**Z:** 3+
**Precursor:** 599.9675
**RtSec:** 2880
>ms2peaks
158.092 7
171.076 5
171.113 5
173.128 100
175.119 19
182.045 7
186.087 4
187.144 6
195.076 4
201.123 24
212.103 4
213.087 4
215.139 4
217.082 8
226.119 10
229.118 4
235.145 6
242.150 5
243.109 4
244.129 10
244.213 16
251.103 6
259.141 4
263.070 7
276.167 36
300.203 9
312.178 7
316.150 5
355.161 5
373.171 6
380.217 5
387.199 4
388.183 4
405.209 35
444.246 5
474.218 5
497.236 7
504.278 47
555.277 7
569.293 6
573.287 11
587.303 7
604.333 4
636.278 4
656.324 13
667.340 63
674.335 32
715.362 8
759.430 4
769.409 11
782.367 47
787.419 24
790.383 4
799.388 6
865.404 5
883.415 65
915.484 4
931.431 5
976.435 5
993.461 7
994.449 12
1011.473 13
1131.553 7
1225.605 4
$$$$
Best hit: SLDKETLQTDYVETR, secure
PTMs: none | Monoisotopic mass: 1796.8792 Da | Error: +0.8 ppm | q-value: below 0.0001 | Protein's organism: Entamoeba histolytica | Neutral mass: 1796.881 Da | Order not shown by the fragments: S1-L2
Peak annotations:
158.092 → y1-NH3
173.128 → a2
175.119 → y1
187.144 → int(TL-CO)
201.123 → b2
215.139 → int(TL)
217.082 → int(TD)
229.118 → int(LD)
242.150 → int(LQ)
244.129 → y4-NH3 2+
259.141 → y2-NH3
276.167 → y2
316.150 → b3
355.161 → int(DKE-H2O)
373.171 → int(DKE)
387.199 → y3-H2O
388.183 → y3-NH3
405.209 → y3
444.246 → b4
474.218 → int(DKET)
497.236 → y8-H2O 2+
504.278 → y4
555.277 → b5-H2O
573.287 → b5
656.324 → b6-H2O
667.340 → y5
674.335 → b6
759.430 → a7
769.409 → b7-H2O
782.367 → y6
787.419 → b7
790.383 → y13-H2O 2+
799.388 → y13 2+
865.404 → y7-H2O
883.415 → y7
915.484 → b8
993.461 → y8-H2O
994.449 → y8-NH3
1011.473 → y8
1131.553 → b10
1225.605 → y10

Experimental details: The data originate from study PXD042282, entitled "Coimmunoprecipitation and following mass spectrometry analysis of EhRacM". This one is from Entamoeba histolytica HM-1:IMSS. The protease here was trypsin. Spectra were acquired on Orbitrap Fusion Lumos.